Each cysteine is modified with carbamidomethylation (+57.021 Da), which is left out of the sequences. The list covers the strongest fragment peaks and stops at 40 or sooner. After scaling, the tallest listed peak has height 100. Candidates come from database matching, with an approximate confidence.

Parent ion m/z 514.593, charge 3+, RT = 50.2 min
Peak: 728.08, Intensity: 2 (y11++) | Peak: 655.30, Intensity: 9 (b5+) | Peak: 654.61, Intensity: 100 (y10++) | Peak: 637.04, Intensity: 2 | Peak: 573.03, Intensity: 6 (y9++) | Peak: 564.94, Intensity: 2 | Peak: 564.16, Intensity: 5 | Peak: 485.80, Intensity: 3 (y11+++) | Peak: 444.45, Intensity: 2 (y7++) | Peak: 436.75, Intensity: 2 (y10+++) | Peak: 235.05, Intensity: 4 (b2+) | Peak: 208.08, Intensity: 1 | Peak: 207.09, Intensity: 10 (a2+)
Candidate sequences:
1) SFYQEVHELYVK, probability 90%
Mods: none; Molecular formula: C73H104N16O21; Share of listed intensity explained: 93%; Cleavages seen: 4 of 11; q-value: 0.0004; Protein: Trafficking protein particle complex subunit 20 (TRS20, P38334); Location: 132-143; Residues whose order the peaks leave open: Q4-E5, V6-K12

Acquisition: The sample was taken from Saccharomyces cerevisiae. The study examines which proteins bind the ISTTK motif in the N-terminal tail of the yeast flippase Drs2. GFP pull-downs after in vivo DSSO crosslinking compare the interactome of Drs2-GFP with that of the drs2-5A-GFP mutant (ISTTK replaced by AAAAA). Cryogenic lysis, DSSO crosslinking, GFP-Trap pull-down with stringent urea washes, on-bead reduction, alkylation and trypsin digestion, desalting; nanoLC C18 reversed-phase on LTQ-Orbitrap Velos Pro, positive mode, DDA top-20 CID. Protease for the digest: trypsin. Precursors were fragmented using CID; instrument: LTQ Orbitrap Velos. The fragment scans are low resolution (about ±0.5 m/z).